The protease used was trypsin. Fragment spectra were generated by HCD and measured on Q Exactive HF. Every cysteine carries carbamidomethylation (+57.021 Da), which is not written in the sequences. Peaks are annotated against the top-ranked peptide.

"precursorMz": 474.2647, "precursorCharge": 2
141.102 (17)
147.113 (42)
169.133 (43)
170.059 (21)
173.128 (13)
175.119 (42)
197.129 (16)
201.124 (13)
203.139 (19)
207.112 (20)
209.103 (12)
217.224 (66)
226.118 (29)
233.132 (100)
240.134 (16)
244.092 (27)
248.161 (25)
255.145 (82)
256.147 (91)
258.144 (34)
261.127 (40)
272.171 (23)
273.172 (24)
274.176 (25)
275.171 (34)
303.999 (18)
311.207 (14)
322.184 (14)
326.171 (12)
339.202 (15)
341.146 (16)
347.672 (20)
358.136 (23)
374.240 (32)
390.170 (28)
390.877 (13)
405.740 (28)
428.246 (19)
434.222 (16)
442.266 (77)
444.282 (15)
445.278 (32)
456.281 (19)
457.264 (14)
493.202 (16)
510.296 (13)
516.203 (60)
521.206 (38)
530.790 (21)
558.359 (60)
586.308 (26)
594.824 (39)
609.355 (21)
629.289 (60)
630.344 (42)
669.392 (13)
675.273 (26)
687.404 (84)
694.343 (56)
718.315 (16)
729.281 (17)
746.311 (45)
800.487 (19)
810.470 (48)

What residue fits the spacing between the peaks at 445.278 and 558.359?
Gap: 113.081 | Match: leucine or isoleucine (L/I) | Residue mass: 113.084

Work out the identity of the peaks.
[(147.11, "y1+"), (197.13, "b2-CH4SO+"), (233.13, "a2+"), (258.14, "y2-NH3+"), (261.13, "b2+"), (275.17, "y2+"), (326.17, "b3-CH4SO+"), (374.24, "y3+"), (390.17, "b3+"), (428.25, "y4-NH3+"), (442.27, "p-CH4SO++"), (445.28, "y4+"), (510.30, "b5-CH4SO+"), (558.36, "y5+"), (669.39, "y6-H2O+"), (687.40, "y6+"), (800.49, "y7+")]

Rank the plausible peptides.
M(+15.99)LELAVQK, probability 98%

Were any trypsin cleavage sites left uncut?
No site was missed.

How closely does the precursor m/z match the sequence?
That is an error of -1.0 ppm, since the calculated m/z is 474.2652.

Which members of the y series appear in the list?
y1, y2, y3, y4, y5, y6 and y7.